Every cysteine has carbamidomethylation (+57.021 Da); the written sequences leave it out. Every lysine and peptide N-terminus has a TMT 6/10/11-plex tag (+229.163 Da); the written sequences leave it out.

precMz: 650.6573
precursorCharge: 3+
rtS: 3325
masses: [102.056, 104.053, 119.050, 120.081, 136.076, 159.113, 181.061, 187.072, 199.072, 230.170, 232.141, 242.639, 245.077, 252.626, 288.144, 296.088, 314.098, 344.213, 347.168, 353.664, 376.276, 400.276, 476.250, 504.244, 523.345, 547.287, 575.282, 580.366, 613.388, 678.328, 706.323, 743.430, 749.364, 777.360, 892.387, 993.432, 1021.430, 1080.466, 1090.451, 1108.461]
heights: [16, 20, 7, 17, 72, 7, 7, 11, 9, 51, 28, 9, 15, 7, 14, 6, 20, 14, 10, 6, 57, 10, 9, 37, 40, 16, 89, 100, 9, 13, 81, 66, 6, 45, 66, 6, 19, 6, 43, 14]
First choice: NCAMADESVYGFK
Posterior probability: 99%
Molecular formula: C79[13C]8H134N18[15N]2O26S2
Precursor error: +3.7 ppm
Explained intensity: 86%
Protein: Titin (Ttn, A2ASS6)
Position in protein: 2774-2786
Protein's organism: Mus musculus
Measured neutral mass: 1948.950 Da
Fragment annotation: y3 580.366, b3 575.282, b4 706.323, imm Y 136.076, b6 892.387, y4 743.430, y1 376.276, intact tag 230.170, b5 777.360, b8-H2O 1090.451, y2 523.345, b2 504.244, imm M 104.053, b7 1021.430, imm F 120.081, a3 547.287, imm E 102.056, int. DE 245.077, b8 1108.461, b1 344.213, a4 678.328, int. AD 187.072, a2 476.250, a5 749.364, a7 993.432, a8 1080.466

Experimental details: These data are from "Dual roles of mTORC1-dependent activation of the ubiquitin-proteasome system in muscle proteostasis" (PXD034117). Derived from Mus musculus. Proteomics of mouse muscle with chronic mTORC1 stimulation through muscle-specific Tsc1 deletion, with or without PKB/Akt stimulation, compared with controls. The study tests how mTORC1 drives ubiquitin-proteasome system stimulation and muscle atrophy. Recorded for this sample: material: skeletal muscle. Digestion of the proteins employed trypsin. Which instrument? Q Exactive HF.